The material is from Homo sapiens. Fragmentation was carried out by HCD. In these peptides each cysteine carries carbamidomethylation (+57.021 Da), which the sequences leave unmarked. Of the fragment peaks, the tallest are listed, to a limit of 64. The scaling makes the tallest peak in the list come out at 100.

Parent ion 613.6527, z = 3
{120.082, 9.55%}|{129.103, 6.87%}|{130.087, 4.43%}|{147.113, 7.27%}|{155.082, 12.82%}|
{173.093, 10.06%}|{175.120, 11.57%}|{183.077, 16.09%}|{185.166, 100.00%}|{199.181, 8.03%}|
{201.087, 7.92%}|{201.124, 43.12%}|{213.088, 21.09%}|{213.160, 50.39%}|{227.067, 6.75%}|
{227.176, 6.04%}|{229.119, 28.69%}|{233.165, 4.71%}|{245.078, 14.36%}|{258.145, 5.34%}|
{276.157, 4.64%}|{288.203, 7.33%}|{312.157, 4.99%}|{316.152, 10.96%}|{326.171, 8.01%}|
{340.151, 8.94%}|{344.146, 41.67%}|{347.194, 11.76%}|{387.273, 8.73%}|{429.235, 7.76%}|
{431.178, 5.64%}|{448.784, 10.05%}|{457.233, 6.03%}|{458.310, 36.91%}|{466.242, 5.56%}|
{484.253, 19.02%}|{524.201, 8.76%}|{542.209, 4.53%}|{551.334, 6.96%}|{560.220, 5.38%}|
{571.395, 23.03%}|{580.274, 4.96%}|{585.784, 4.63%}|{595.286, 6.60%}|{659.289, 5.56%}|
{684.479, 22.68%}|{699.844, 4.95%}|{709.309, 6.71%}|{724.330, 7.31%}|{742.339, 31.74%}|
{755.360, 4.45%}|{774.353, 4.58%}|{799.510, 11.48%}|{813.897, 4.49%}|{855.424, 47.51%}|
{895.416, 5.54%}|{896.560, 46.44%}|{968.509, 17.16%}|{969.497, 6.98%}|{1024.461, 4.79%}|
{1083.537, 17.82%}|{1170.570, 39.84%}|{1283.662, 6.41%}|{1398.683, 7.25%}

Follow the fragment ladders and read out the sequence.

Precursor (3+) at m/z 613.6527: neutral mass 1837.936 Da.

y series, read from the C-terminus, beginning at water plus a proton (19.018):
y1 147.113: +128.095 = K
y2 276.157: +129.044 = E
y3 347.194: +71.037 = A
y4 484.253: +137.059 = H
y6 742.339: +258.086 = maybe E + E
y7 855.424: +113.085 = L/I
y8 968.509: +113.085 = L/I
y9 1083.537: +115.028 = D
y10 1170.570: +87.033 = S
y11 1283.662: +113.092 = L/I
y12 1398.683: +115.021 = D
The whole peptide (MH+) lies 440.26 above the last y ion, matching a gap that this step does not resolve

Result: [440.26]DLSDLL[258.086]HAEK, incomplete where a mass is shown. Any L could be I.

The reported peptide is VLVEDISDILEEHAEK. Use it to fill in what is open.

440.26 Da is VLVE, whose residues add up to 440.263.
258.086 Da is EE, whose residues add up to 258.085.
The peptide's calculated mass is 1837.931 Da.

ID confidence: almost certain
Labelled peaks:
m/z 185.17: a2
m/z 213.16: b2
m/z 855.42: y7
m/z 201.12: internal IS
m/z 344.15: internal VED
m/z 1170.57: y10
m/z 742.34: y6
m/z 229.12: internal VE
m/z 484.25: y4
m/z 1083.54: y9
m/z 968.51: y8
m/z 183.08: internal AE-18
m/z 245.08: internal ED
m/z 347.19: y3
m/z 316.15: internal DIS
m/z 173.09: internal AE-28
m/z 199.18: internal IL-28
m/z 201.09: internal AE
m/z 429.24: internal ISDI
m/z 724.33: y6-18
m/z 147.11: y1
m/z 1398.68: y12
m/z 129.10: y1-18
m/z 227.07: internal ED-18
m/z 595.29: y5-18
m/z 1283.66: y11
m/z 227.18: internal IL
m/z 457.23: internal LVED
m/z 431.18: internal DISD
m/z 466.24: y4-18
m/z 258.15: y2-18
m/z 699.84: y12^2
m/z 276.16: y2
m/z 585.78: y10^2
m/z 813.90: y14^2
m/z 755.36: y13-18^2
m/z 130.09: y1-17